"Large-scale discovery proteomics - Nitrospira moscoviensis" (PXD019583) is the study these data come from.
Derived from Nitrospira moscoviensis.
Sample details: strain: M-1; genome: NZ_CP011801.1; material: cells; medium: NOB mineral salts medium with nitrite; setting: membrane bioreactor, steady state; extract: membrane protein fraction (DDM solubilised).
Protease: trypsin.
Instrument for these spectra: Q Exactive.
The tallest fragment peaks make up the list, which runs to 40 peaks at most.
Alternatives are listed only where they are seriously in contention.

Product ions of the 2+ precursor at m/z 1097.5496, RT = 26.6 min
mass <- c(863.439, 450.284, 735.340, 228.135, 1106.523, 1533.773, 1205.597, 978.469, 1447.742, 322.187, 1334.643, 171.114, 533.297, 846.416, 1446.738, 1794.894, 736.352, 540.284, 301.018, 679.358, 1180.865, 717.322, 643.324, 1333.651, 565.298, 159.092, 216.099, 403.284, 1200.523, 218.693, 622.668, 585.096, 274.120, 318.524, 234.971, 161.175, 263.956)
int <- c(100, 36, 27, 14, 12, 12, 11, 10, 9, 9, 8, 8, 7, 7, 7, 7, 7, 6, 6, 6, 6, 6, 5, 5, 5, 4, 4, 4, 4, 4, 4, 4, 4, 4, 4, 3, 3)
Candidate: GIGATGGFSLQVQDPSGGDFRK
ID confidence: 0.99
Elemental formula: C95H148N28O32
Explained intensity: 68%
Backbone bonds with an ion: 12 of 21
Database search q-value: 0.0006
Residues the ladder does not order: G1-I2, A4-T5, G6-F8, P15-S16, G17-D19, F20-K22
Explained peaks: 171.114 -> b2; 216.099 -> internal TGG; 228.135 -> b3; 450.284 -> y3; 643.324 -> b8-18; 679.358 -> y6; 846.416 -> y8-17; 863.439 -> y8; 978.469 -> y9; 1106.523 -> y10; 1205.597 -> y11; 1333.651 -> y12; 1334.643 -> y12+i; 1446.738 -> y13; 1447.742 -> y13+i; 1533.773 -> y14; 1794.894 -> y17